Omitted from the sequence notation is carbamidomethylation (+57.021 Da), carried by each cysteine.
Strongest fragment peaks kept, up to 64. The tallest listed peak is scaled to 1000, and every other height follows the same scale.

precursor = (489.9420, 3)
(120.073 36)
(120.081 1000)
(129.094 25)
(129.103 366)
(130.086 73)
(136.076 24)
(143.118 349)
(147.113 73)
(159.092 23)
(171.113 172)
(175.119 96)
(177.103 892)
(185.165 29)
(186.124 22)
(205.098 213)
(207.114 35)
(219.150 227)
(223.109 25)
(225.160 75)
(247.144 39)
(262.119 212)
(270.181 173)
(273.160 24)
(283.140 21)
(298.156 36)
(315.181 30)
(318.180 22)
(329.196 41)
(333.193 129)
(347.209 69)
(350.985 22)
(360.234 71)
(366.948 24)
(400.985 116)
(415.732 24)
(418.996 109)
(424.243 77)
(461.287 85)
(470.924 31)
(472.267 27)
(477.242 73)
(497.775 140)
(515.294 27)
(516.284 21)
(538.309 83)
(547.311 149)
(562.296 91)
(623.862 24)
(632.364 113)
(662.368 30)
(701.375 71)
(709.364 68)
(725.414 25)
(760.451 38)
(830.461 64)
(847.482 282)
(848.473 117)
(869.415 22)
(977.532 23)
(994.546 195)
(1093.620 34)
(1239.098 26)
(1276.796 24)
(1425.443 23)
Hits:
- GFGIVFSNGKKWK (confidence 99%)
Monoisotopic mass: 1466.8034 Da; Intensity explained: 76%; Bond coverage: 9 of 12; Organism: Homo sapiens
Fragment assignments: 120.081 is imm. F; 177.103 is a2; 129.103 is y1-18; 143.118 is internal-GI-28; 847.482 is y7; 219.150 is internal-VF-28; 205.098 is b2; 262.119 is b3; 994.546 is y8; 270.181 is internal-GIV; 171.113 is internal-GI; 547.311 is y9^2; 497.775 is y8^2; 333.193 is y2; 632.364 is y11^2; 461.287 is y3; 538.309 is y9-18^2; 424.243 is y7^2; 130.086 is y1-17; 147.113 is y1; 247.144 is internal-VF; 760.451 is y6; 1093.620 is y9; 315.181 is y2-18; 415.732 is y7-17^2; 159.092 is imm. W; 186.124 is internal-GK; 318.180 is internal-FGI

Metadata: This sample is of Homo sapiens origin. The proteins had been digested by trypsin. How were the ions fragmented? By HCD.